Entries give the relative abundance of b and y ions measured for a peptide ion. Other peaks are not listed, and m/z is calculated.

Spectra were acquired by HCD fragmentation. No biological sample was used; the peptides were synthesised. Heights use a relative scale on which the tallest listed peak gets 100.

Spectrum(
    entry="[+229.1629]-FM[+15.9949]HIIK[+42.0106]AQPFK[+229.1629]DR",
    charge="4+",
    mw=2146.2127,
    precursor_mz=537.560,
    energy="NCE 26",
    mz=[175.119,331.170,387.712,420.914,444.254,446.266,458.608,496.303,510.295,524.274,529.307,541.989,545.814,564.826,628.855,630.867,658.374,661.333,687.409,743.951,774.417],
    int=[7,25,30,1,6,5,6,13,3,3,7,3,18,2,4,41,6,25,100,11,1],
    ion=["y1","b3++","b4++","y8+++","b5++","y5++","y9+++","y10+++","y6++","b2","b6++","y11+++","y7++","b7++","b8++","y8++","b12+++","b3","y9++","y10++","b4"]
)

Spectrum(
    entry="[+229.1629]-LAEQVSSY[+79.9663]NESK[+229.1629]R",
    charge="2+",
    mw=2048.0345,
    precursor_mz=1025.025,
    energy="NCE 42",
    mz=[175.119,343.254,414.291,532.377,543.334,619.409,671.393,748.451,770.461,857.493,862.494,944.525,1279.588,1378.656],
    int=[35,100,60,13,69,36,75,7,30,14,5,7,10,5],
    ion=["y1","b1","b2","y2","b3","y3","b4","y4","b5","b6","y5","b7","y8","y9"]
)

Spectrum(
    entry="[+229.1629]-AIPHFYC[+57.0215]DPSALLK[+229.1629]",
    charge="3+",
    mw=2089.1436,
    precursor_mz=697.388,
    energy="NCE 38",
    mz=[301.207,324.705,376.276,398.239,414.291,429.287,479.771,489.360,511.344,559.786,602.444,617.300,648.403,673.481,760.513,795.471,857.566,972.593,1132.623],
    int=[12,100,28,31,50,3,7,19,9,2,9,13,12,6,5,2,17,2,2],
    ion=["b1","b4++","y1","b5++","b2","y6++","b6++","y2","b3","b7++","y3","b8++","b4","y4","y5","b5","y6","y7","y8"]
)

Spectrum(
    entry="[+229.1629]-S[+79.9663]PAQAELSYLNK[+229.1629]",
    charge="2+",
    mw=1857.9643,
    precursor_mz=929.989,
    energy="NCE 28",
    mz=[376.276,397.169,490.319,565.258,603.403,693.317,731.909,764.354,766.466,853.498,893.397,966.582,1006.481,1095.625,1166.662,1294.720,1365.758,1369.660,1462.810,1483.703],
    int=[25,100,24,11,17,18,3,6,13,23,8,15,4,10,16,6,2,2,40,2],
    ion=["y1","b1","y2","b3","y3","b4","y11++","b5","y4","y5","b6","y6","b7","y7","y8","y9","y10","b10","y11","b11"]
)

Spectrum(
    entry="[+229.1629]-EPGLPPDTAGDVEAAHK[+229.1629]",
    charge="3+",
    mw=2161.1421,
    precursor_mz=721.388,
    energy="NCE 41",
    mz=[257.171,292.690,328.208,359.213,376.276,392.729,442.264,456.266,513.287,513.335,584.372,626.371,655.409,720.370,723.424,768.896,784.451,883.520,935.504,998.547,1036.551,1055.568,1126.605,1227.653,1279.637],
    int=[21,6,4,38,45,2,2,2,20,22,19,100,16,1,3,5,10,4,4,2,1,4,1,1,2],
    ion=["y2++","y3++","y4++","b1","y1","y5++","y6++","b2","b3","y2","y3","b4","y4","y12++","b5","y13++","y5","y6","b7","y7","b8","y8","y9","y10","b11"]
)

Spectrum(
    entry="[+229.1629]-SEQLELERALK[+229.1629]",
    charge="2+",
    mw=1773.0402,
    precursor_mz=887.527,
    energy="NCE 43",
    mz=[317.202,376.276,446.245,489.360,560.397,574.303,687.387,716.498,816.430,929.514,958.625,1058.557],
    int=[56,94,83,28,31,100,35,17,62,15,9,16],
    ion=["b1","y1","b2","y2","y3","b3","b4","y4","b5","b6","y6","b7"]
)